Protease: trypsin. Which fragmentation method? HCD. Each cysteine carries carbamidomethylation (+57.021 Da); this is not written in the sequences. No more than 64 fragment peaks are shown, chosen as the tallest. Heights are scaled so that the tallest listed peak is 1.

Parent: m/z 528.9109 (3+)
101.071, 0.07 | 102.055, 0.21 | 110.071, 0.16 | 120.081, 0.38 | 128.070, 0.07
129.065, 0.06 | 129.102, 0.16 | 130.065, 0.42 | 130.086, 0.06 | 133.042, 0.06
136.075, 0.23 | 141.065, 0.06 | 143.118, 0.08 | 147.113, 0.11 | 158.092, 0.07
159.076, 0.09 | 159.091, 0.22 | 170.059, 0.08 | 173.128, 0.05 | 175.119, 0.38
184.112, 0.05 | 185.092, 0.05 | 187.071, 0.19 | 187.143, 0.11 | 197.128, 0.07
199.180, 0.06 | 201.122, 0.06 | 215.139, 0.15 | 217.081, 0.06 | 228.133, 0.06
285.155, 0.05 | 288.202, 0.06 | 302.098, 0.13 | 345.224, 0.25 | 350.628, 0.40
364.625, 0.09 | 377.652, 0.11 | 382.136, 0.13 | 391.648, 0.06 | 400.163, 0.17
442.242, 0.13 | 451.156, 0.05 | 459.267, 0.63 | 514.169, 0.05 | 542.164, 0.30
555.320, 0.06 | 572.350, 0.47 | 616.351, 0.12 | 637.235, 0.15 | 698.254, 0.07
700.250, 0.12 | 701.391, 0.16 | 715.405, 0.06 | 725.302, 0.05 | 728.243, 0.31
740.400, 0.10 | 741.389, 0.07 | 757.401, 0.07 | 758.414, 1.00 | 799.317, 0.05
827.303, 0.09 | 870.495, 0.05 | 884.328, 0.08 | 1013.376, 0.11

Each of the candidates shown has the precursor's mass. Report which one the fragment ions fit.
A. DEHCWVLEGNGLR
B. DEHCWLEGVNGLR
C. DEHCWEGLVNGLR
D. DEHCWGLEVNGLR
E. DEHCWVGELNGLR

Chosen: E (DEHCWVGELNGLR). b and y ions matched in the spectrum: 10 for A, 8 for B, 8 for C, 8 for D and 13 for E.

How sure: 99%
Labelled peaks:
y7	758.414
y4	459.267
y5	572.350
y1	175.119
b5	728.243
b4	542.164
y3	345.224
Imm-W	159.091
Imm-E	102.055
internal-GE	187.071
Imm-H	110.071
y6	701.391
y4-NH3	442.242
b3	382.136
a5	700.250
b8	1013.376
y7-H2O	740.400
b5++	364.625
internal-GE-CO	159.076
b7	884.328
y1-NH3	158.092
y7-NH3	741.389
a2	217.081
y2	288.202
y5-NH3	555.320
internal-LN	228.133
Imm-C(cam)	133.042
a4	514.169
internal-LNG	285.155